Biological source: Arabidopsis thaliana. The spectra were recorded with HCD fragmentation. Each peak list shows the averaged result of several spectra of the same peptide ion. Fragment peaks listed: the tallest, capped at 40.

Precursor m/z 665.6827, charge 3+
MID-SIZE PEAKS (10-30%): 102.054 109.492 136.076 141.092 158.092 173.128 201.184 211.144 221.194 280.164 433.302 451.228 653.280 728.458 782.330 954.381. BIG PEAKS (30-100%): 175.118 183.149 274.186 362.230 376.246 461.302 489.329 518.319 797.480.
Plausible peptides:
1) [iTRAQ8plex]-GVGPISLIGDESDFER (0.99)
PTMs: an iTRAQ 8-plex tag on the N-terminus; Monoisotopic mass: 1994.0263 Da; Explained intensity: 61%; Bonds covered: 9 of 15; Protein: Protein TIC110, chloroplastic (TIC110, Q8LPR9); Organism: Arabidopsis thaliana
Marked peaks: 175.118 = y1, 451.228 = y3, 653.280 = y5, 782.330 = y6, 954.381 = y8, 362.230 = b1, 461.302 = b2, 518.319 = b3, 728.458 = b5, 158.092 = y1-NH3, 797.480 = b6-H2O, 433.302 = a2, 183.149 = PI-CO internal, 211.144 = PI internal, 102.054 = E immonium